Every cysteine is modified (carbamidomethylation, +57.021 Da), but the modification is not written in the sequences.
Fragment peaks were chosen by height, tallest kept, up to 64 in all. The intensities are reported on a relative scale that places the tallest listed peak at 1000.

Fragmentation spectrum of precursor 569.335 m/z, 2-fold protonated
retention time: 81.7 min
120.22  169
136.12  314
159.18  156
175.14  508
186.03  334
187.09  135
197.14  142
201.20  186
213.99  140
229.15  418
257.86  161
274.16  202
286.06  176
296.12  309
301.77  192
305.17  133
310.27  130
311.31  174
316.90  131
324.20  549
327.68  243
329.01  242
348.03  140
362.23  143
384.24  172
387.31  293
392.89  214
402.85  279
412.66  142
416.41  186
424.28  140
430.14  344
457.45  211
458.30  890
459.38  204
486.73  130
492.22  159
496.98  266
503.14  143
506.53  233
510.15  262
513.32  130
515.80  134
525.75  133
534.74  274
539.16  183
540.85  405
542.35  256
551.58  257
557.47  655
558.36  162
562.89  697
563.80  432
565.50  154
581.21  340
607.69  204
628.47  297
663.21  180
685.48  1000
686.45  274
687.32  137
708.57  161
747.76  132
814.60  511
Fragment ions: 175.14 [y1], 274.16 [y2], 387.31 [y3], 458.30 [y4], 557.47 [y5], 628.47 [y6], 685.48 [y7], 814.60 [y8], 457.45 [y9++], 324.20 [b3], 581.21 [b6], 492.22 [b5-H2O], 197.14 [a2], 296.12 [a3], 459.38 [y4 isotope], 558.36 [y5 isotope], 686.45 [y7 isotope]
Best hit: (pyro)-QIVEGAVAIVR - very high
Calculated monoisotopic mass: 1136.6554 Da; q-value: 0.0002; Stretches of unproven order: Q1-I2

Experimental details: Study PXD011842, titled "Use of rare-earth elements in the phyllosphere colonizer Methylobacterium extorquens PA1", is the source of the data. The sample was taken from Methylorubrum extorquens PA1. Recorded for this sample: strain: PA1; material: bacterial cells; setting: in planta (Arabidopsis thaliana phyllosphere). Cleavage enzyme: trypsin. Instrument = Orbitrap Fusion; fragmentation = HCD. Low-resolution MS/MS; allow 0.5 m/z on fragment masses.